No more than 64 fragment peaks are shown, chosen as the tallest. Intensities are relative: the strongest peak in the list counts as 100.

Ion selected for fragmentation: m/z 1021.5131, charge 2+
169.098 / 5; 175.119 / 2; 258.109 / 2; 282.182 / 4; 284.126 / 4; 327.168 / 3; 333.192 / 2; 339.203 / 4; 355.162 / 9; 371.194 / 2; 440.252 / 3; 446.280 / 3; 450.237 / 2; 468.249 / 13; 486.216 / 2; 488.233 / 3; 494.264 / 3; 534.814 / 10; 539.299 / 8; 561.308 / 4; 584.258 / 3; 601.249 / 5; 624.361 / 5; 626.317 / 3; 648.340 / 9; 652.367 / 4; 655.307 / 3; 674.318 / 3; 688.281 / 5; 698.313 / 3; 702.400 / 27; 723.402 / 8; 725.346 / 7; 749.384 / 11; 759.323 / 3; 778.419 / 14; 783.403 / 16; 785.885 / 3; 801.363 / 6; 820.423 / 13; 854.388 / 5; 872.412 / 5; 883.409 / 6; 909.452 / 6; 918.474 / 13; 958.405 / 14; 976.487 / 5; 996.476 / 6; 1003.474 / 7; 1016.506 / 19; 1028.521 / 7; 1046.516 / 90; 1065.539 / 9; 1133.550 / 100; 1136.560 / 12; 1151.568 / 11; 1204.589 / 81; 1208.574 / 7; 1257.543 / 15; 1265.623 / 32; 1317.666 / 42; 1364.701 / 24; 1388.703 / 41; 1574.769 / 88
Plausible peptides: {"GEPAIGEALASPEATSDLWK": "99%"}
PTMs: none
Chemical formula: C90H140N22O32
Theoretical neutral mass: 2041.0004 Da
Matched intensity: 63%
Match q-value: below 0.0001
Protein: ethanolamine kinase (BN1205_108010, B6KRE3)
Protein's organism: Toxoplasma gondii
Stretches of unproven order: G1-P3, G6-E7, P12-E13, W19-K20
Labelled peaks:
* 333.192 = y(2)
* 446.280 = y(3)
* 561.308 = y(4)
* 648.340 = y(5)
* 749.384 = y(6)
* 820.423 = y(7)
* 1046.516 = y(9)
* 1133.550 = y(10)
* 1204.589 = y(11)
* 1317.666 = y(12)
* 1388.703 = y(13)
* 1574.769 = y(15)
* 284.126 = b(3)
* 355.162 = b(4)
* 468.249 = b(5)
* 725.346 = b(8)
* 1028.521 = y(9)-H2O
* 450.237 = b(5)-H2O
* 327.168 = a(4)
* 440.252 = a(5)
* 169.098 = PA internal
* 258.109 = GEA internal
* 282.182 = PAI internal
* 339.203 = PAIG internal
* 371.194 = AIGE internal
* 601.249 = PEATSD internal

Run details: The study covers Homo sapiens and Toxoplasma gondii RH. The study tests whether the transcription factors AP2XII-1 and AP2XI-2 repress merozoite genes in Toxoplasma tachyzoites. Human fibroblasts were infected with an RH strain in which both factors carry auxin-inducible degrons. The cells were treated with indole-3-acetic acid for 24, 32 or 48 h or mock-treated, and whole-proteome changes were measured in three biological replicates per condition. The sample: strain: RH AP2XII-1 mAID / AP2XI-2 mAID; material: infected human foreskin fibroblast cells; genotype: AP2XII-1 and AP2XI-2 conditional double knockdown (auxin-inducible degron); treatment: indole-3-acetic acid (AP2 depletion); time: 48 h; medium: DMEM with 10% fetal bovine serum. The sample was digested using trypsin. Measured on Q Exactive HF.